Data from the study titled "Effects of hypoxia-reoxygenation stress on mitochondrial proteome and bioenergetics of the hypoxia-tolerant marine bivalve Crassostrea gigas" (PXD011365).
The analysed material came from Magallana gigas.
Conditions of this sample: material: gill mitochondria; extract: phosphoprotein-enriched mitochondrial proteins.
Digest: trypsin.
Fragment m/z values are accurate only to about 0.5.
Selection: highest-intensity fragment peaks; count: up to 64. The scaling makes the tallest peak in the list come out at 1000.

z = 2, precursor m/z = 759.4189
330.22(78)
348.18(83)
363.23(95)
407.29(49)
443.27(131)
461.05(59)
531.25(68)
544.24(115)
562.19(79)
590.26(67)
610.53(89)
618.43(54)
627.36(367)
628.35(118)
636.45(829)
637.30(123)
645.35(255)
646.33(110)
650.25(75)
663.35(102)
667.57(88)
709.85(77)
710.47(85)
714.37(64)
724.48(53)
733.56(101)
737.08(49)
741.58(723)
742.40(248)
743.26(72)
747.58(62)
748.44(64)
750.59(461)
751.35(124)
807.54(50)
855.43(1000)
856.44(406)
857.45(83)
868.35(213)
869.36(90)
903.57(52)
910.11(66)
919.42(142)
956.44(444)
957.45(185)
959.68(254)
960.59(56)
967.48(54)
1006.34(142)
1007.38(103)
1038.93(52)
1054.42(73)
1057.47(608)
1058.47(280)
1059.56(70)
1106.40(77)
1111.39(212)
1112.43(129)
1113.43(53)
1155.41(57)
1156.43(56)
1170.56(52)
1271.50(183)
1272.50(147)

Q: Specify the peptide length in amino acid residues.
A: Residue count: 13.

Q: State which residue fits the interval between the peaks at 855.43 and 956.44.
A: With a residue mass of 101.05, threonine (T) matches the gap of 101.01.

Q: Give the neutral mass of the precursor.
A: Multiplying (m/z − 1.00728) by 2 gives a neutral mass of 1516.823 Da.

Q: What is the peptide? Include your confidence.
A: FVTITTPNLNELR
Assignment confidence: 99%

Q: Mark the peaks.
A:
| m/z | ion |
|---|---|
| 330.22 | b3-H2O |
| 348.18 | b3 |
| 443.27 | b4-H2O |
| 461.05 | b4 |
| 531.25 | y4 |
| 544.24 | b5-H2O |
| 562.19 | b5 |
| 627.36 | y11-H2O²⁺ or y5-NH3 |
| 636.45 | y11²⁺ |
| 645.35 | b6-H2O |
| 646.33 | b6-H2O 13C |
| 663.35 | b6 |
| 750.59 | p-H2O²⁺ |
| 855.43 | y7 |
| 856.44 | y7 13C |
| 956.44 | y8 |
| 957.45 | y8 13C |
| 1057.47 | y9 |
| 1058.47 | y9 13C |
| 1170.56 | y10 |
| 1271.50 | y11 |
| 1272.50 | y11 13C |

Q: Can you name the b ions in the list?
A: b3, b4, b5 and b6.

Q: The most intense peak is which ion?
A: At m/z 855.43: y7, corresponding to the last 7 residues (PNLNELR), charge 1+.

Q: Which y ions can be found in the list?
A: y4, y7, y8, y9, y10 and y11.

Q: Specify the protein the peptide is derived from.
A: Carbohydrate kinase PfkB domain-containing protein (CGI_10020585, K1S0B2), residues 441 to 453; the same sequence is also encoded elsewhere (other genes: 1).